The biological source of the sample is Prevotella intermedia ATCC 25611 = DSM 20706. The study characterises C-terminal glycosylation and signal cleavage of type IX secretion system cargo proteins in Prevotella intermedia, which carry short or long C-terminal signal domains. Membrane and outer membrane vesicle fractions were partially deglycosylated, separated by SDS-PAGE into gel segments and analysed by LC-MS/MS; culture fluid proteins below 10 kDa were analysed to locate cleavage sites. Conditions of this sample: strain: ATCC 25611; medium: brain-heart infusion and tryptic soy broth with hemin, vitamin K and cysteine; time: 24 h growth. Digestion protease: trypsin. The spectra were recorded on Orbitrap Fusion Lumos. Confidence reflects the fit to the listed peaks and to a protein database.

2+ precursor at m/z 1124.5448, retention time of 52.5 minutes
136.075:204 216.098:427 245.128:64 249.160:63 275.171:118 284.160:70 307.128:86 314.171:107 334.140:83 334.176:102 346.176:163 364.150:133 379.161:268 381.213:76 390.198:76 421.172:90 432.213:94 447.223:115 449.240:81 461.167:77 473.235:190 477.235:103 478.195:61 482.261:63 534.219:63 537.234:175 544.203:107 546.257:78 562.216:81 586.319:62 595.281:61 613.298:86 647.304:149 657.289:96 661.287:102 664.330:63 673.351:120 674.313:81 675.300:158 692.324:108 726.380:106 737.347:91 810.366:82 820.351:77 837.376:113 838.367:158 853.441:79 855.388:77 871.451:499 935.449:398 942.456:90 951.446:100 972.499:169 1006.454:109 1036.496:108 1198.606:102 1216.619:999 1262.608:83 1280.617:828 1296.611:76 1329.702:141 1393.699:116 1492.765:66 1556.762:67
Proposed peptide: TNYE[+14.0157]GLYIPFTPTSIM[+15.9949]DGAK (prob. 85%)
Mods: methylation on E4 and oxidation on M16; Molecular formula: C102H154N22O33S; Precursor error: -0.8 ppm; Share of listed intensity explained: 80%; Bonds covered: 11 of 19; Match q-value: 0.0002; Precursor neutral mass: 2247.075 Da; Order not shown by the fragments: T1-N2, E4-L6, P9-F10, P12-T13, S14-I15, G18-K20
Peak annotations:
mz,ion
136.075,immonium Y
216.098,b(2)
245.128,int(PF)
275.171,y(3)
307.128,int(YE[+14.0157])
314.171,int(E[+14.0157]GL)
334.176,int(GLY)
346.176,int(PFT)
364.150,int(YE[+14.0157]G)
379.161,b(3)
390.198,y(4)
421.172,int(NYE[+14.0157])
447.223,int(FTPT)
473.235,y(5)-64
477.235,int(YE[+14.0157]GL)
478.195,int(NYE[+14.0157]G)
537.234,y(5)
546.257,int(PTSIM[+15.9949])
562.216,b(5)-17
586.319,y(6)-64
661.287,int(PTSIM[+15.9949]D)
664.330,a(6)
673.351,y(7)-64
674.313,b(6)-18
675.300,b(6)-17
692.324,b(6)
737.347,y(7)
837.376,b(7)-18
838.367,b(7)-17
855.388,b(7)
871.451,y(9)-64
935.449,y(9)
951.446,b(8)-17
972.499,y(10)-64
1036.496,y(10)
1216.619,y(12)-64
1262.608,y(12)-18
1280.617,y(12)
1296.611,b(11)-17
1329.702,y(13)-64
1393.699,y(13)
1492.765,y(14)-64
1556.762,y(14)